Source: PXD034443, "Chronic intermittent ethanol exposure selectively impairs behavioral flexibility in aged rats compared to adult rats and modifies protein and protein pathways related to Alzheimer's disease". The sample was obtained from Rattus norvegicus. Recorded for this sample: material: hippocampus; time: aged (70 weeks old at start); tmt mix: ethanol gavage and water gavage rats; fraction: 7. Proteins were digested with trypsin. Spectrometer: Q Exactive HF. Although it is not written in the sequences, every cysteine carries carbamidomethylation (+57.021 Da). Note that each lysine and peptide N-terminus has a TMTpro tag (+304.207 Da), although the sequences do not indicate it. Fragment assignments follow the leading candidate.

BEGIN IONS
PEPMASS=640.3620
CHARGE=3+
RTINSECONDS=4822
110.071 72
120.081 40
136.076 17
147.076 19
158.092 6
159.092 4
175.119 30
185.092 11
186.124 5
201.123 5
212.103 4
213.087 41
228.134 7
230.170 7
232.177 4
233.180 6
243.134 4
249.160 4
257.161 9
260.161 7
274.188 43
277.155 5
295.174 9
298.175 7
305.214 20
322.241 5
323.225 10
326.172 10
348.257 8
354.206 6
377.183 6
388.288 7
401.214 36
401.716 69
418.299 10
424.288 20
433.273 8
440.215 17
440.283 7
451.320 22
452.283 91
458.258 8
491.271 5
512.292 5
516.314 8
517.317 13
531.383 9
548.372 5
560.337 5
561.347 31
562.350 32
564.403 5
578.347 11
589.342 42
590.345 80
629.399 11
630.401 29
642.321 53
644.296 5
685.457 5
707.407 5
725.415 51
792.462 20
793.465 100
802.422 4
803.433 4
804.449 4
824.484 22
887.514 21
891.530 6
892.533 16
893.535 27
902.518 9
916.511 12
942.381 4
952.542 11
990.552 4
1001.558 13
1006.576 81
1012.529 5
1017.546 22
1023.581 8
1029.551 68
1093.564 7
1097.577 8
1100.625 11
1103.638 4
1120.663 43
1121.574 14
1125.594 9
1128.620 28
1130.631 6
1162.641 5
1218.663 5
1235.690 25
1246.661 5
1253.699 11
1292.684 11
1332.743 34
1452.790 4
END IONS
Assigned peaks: 110.071 (imm(H)), 120.081 (imm(F)), 136.076 (imm(Y)), 158.092 (y1-NH3), 175.119 (y1), 257.161 (y2-NH3), 274.188 (y2), 295.174 (b2^2), 305.214 (intact tag), 326.172 (PDI internal), 377.183 (NVY internal), 401.214 (b4^2), 424.288 (a1), 440.215 (PDIN internal), 452.283 (b1), 516.314 (y4), 561.347 (a2), 589.342 (b2), 629.399 (y5), 792.462 (y6), 891.530 (y7)
Best match: FHPDINVYIIEVR
Match confidence: 0.99
PTMs: only the fixed ones; Calculated mass: 1918.0637 Da; Precursor mass error: +0.2 ppm; Neutral mass: 1918.064 Da; Residues the ladder does not order: P3-D4, I5-N6, I10-E11